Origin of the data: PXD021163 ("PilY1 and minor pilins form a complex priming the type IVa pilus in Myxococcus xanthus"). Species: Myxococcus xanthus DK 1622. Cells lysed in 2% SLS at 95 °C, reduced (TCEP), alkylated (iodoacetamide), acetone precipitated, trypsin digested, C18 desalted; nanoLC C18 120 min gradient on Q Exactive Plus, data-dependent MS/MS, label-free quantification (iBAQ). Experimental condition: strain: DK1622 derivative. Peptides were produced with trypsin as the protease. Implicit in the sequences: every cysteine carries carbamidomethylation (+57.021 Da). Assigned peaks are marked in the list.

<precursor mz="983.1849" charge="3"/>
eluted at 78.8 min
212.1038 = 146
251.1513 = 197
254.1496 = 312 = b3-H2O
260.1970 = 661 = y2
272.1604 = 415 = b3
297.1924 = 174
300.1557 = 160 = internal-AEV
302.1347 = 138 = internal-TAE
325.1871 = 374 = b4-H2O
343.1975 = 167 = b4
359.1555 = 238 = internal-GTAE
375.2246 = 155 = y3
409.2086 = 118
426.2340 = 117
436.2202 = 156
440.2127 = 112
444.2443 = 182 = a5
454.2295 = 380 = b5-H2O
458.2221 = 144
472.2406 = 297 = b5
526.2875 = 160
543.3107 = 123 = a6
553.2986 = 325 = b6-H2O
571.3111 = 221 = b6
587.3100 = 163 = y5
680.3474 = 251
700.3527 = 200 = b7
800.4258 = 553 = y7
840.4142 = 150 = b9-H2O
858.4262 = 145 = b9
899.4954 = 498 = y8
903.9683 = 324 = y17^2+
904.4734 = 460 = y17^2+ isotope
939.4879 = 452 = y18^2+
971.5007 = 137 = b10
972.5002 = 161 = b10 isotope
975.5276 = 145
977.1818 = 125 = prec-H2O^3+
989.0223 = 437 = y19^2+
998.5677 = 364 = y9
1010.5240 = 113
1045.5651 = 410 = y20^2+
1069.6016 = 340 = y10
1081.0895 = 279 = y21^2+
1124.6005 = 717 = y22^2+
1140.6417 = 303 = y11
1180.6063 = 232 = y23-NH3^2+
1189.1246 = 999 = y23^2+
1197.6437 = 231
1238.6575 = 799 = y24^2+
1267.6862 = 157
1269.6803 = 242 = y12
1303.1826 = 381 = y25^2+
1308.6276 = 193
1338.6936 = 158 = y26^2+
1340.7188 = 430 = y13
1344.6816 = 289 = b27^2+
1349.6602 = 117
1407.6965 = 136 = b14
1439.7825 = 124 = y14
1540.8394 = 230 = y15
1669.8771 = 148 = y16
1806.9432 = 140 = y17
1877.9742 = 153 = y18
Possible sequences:
1. LGTAEVESALVAHETVAEAAVVGRPDDLK (confidence 0.99)
PTMs: none | Formula: C127H211N35O45 | Theoretical neutral mass: 2946.5298 Da | Precursor error: +1.0 ppm | Share of listed intensity explained: 85% | Bonds covered: 23 of 28 | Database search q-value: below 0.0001 | From protein: Acetyl-coenzyme A synthetase (acsA, Q1D984) | Protein positions: 540-568 | Species: Myxococcus xanthus | Residues the ladder does not order: L1-T3, G23-R24, P25-D26, L28-K29